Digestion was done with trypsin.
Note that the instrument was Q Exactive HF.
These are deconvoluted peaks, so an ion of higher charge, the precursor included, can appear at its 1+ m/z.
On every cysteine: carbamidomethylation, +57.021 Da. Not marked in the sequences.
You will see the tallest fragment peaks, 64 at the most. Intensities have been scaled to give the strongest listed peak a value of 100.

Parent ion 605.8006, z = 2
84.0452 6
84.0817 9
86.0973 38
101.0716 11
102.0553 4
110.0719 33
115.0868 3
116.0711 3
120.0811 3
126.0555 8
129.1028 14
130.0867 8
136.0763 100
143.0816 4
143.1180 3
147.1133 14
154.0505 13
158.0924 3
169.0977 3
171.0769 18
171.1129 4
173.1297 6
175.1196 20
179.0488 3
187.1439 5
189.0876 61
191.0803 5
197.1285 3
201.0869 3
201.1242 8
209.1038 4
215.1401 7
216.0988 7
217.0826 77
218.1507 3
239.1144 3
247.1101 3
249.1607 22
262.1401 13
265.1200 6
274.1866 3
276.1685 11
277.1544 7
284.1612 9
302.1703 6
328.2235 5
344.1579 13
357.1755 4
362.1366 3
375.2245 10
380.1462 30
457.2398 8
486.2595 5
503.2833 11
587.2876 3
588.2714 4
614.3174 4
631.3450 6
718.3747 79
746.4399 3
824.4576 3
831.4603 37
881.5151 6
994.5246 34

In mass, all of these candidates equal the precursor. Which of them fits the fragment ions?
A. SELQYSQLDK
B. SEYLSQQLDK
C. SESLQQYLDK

B, i.e. SEYLSQQLDK. Ion matches (b and y): 6 for A, 10 for B and 5 for C.

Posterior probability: 0.99
Marked peaks: 84.0452 is immonium E-H2O, 84.0817 is immonium K-NH3, 86.0973 is immonium L/I, 101.0716 is immonium Q, 102.0553 is immonium E, 129.1028 is y_1-H2O+, 130.0867 is y_1-NH3+, 136.0763 is immonium Y, 147.1133 is y_1+, 173.1297 is internal-LS-CO, 189.0876 is a_2+, 201.1242 is internal-LS, 216.0988 is internal-SQ, 217.0826 is b_2+, 249.1607 is internal-YL-CO, 262.1401 is y_2+, 277.1544 is internal-YL, 344.1579 is internal-SQQ, 357.1755 is internal-QLD, 362.1366 is b_3-H2O+, 375.2245 is y_3+, 380.1462 is b_3+, 457.2398 is internal-LSQQ, 486.2595 is y_4-NH3+, 503.2833 is y_4+, 614.3174 is y_5-NH3+, 631.3450 is y_5+, 718.3747 is y_6+, 831.4603 is y_7+, 994.5246 is y_8+